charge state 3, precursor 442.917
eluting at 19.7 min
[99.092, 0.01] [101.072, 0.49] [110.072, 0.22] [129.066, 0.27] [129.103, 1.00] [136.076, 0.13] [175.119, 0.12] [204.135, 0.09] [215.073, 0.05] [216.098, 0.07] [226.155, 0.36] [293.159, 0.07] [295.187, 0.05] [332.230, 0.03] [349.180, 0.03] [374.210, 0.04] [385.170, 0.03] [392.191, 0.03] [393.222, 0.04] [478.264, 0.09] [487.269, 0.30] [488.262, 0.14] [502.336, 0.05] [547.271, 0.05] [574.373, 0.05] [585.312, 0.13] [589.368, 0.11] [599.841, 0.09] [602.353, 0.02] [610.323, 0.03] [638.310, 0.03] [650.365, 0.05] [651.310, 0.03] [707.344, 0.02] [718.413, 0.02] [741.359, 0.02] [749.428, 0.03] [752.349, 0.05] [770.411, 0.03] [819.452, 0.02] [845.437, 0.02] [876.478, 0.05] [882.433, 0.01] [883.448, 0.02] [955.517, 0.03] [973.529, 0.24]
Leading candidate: GAPKPGTESGLKGK
Confidence in the match: 99%
Mods: none; Molecular formula: C57H99N17O19; Calculated mass: 1325.7303 Da; Matched intensity: 69%; Cleavages seen: 10 of 13; Measured neutral mass: 1325.729 Da
Peaks accounted for:
ion	m/z
a2	101.072
b2	129.066
y1-18	129.103
y2	204.135
int. PK	226.155
y6^2	295.187
y3	332.230
int. PGTE	385.170
y10-18^2	478.264
y10^2	487.269
y5	502.336
y6	589.368
y12^2	599.841
int. PKPGTE	610.323
y7	718.413
y8	819.452
y9	876.478
b10	882.433
y10-18	955.517
y10	973.529

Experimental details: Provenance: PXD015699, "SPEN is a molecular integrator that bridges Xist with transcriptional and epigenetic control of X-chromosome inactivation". Sample origin: Mus musculus. Experimental condition: material: nuclear extract; extract: GFP-trap immunoprecipitate. The digest was prepared with trypsin. Which instrument and fragmentation? Q Exactive HF-X and HCD.